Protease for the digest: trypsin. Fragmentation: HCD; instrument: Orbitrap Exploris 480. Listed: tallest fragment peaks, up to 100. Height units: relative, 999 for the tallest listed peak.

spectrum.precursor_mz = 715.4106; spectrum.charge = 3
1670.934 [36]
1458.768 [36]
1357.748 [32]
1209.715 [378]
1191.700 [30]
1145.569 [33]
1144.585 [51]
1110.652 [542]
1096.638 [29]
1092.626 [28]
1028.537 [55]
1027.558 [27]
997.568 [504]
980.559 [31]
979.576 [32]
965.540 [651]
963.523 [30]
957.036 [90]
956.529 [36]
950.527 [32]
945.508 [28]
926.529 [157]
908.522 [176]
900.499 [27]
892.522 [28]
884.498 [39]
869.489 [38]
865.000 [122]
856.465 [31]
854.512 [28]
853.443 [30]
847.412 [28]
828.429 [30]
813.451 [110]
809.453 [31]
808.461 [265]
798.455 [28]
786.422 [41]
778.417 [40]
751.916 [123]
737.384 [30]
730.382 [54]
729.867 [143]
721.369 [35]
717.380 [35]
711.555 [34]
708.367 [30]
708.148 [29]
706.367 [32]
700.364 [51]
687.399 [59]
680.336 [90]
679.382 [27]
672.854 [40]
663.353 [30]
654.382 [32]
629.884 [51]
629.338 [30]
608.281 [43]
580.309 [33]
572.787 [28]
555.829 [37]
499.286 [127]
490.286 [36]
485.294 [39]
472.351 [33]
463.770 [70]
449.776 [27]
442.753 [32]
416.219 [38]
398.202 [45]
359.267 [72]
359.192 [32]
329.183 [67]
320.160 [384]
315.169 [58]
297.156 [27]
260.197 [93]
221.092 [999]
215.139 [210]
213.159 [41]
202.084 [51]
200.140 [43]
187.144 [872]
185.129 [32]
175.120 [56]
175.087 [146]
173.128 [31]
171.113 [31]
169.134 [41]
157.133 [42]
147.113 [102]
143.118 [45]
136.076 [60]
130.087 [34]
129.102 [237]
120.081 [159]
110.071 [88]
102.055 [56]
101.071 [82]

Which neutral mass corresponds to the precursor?
Applying (m/z − 1.00728) × 3 yields 2143.210 Da.

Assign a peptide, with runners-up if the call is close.
TINSLIEDAARQFNVLVIK
Reliability: high, 99%

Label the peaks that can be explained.
101.071 (imm Q), 102.055 (imm E), 120.081 (imm F), 129.102 (y1-H2O), 130.087 (y1-NH3), 147.113 (y1), 187.144 (a2), 215.139 (b2), 260.197 (y2), 297.156 (internal-INS-H2O), 315.169 (internal-INS), 329.183 (b3), 359.267 (y3), 398.202 (b4-H2O), 416.219 (b4), 472.351 (y4), 629.884 (y11^2), 687.399 (y12^2), 721.369 (b13-H2O^2), 730.382 (b13^2), 751.916 (y13^2), 808.461 (y14^2), 828.429 (b15-NH3^2), 865.000 (y15^2), 908.522 (y16^2), 956.529 (y17-H2O^2), 957.036 (y17-NH3^2), 965.540 (y17^2), 1028.537 (b10)

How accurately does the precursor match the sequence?
+4.6 ppm, based on a calculated m/z of 715.4073.

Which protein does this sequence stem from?
D-ribose pyranase (Amuc_2159, B2UPT8), residues 129 to 147.